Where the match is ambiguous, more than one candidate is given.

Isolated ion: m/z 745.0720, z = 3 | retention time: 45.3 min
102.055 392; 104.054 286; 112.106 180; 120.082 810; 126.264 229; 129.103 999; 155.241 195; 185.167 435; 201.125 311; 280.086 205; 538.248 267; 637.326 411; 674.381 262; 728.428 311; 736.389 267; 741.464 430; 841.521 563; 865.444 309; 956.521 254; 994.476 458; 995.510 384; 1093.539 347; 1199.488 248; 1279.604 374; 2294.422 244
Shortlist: {"VLTKTGQLIGEVEEVVFDEK": "strong, 90%"}
Chemical formula: C100H165N23O34; Theoretical neutral mass: 2232.1889 Da; Share of listed intensity explained: 65%; Cleavages seen: 9 of 19; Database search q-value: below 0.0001; Residues whose order the peaks leave open: V1-Q7, G10-E11, F17-K20
Fragment annotation:
102.055 392 Imm-E; 104.054 286 ?; 112.106 180 ?; 120.082 810 Imm-F; 126.264 229 ?; 129.103 999 y1-H2O; 155.241 195 ?; 185.167 435 a2; 201.125 311 ?; 280.086 205 ?; 538.248 267 y4; 637.326 411 y5; 674.381 262 ?; 728.428 311 b7; 736.389 267 y6; 741.464 430 ?; 841.521 563 b8; 865.444 309 y7; 956.521 254 ?; 994.476 458 y8; 995.510 384 ?; 1093.539 347 y9; 1199.488 248 ?; 1279.604 374 y11; 2294.422 244 ?

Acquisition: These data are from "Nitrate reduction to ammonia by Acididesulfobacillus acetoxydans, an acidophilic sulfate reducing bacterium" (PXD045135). The analysed material came from Acididesulfobacillus acetoxydans. Experimental condition: strain: DSM 29876; material: cells; medium: anoxic basal medium with glycerol and yeast extract; time: mid-exponential phase; treatment: nitrate as electron acceptor (20 mM nitrate). The sample was digested using trypsin. The instrument was Orbitrap Exploris 480, and the fragmentation method was HCD.